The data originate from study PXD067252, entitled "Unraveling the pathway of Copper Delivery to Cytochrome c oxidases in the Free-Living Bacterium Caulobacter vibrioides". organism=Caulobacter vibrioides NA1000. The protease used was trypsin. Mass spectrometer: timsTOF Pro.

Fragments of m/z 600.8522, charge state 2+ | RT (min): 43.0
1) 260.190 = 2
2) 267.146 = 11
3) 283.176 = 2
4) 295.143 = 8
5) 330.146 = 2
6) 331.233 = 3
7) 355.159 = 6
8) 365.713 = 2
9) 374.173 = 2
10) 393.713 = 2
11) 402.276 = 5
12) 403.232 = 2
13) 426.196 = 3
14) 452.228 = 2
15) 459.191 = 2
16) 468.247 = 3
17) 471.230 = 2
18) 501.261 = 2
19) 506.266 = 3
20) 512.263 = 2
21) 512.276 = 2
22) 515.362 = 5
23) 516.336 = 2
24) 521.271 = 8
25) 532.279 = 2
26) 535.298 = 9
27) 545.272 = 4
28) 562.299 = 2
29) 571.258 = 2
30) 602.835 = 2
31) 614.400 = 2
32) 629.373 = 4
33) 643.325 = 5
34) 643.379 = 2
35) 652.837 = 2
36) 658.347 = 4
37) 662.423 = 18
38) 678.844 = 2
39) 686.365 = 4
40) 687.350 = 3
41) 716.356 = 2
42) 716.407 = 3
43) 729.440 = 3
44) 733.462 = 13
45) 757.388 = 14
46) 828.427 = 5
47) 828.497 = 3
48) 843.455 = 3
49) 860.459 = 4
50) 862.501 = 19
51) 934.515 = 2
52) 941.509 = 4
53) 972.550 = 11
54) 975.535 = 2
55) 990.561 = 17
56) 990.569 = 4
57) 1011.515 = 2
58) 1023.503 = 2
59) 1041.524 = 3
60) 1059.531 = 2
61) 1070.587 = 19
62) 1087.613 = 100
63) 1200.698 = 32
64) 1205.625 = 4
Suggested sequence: IPQEAFIAALK (99%)
Chemical formula: C57H93N13O15
Calculated monoisotopic mass: 1199.6914 Da
Matched intensity: 63%
From protein: Elongation factor 4 (lepA, B8H2Z7)
Residues: 588-598
Taxon: Caulobacter vibrioides
Cleavage: one end was not made by the enzyme
Stretches of unproven order: F6-I7, L10-K11
Assigned peaks: {"331.233": "y3", "402.276": "y4", "662.423": "y6", "733.462": "y7", "862.501": "y8", "990.561": "y9", "1087.613": "y10", "468.247": "b4", "941.509": "b9", "972.550": "y9-H2O", "1070.587": "y10-NH3", "521.271": "b5-H2O", "1200.698": "precursor", "355.159": "PQE internal", "403.232": "AFIA internal", "426.196": "PQEA internal"}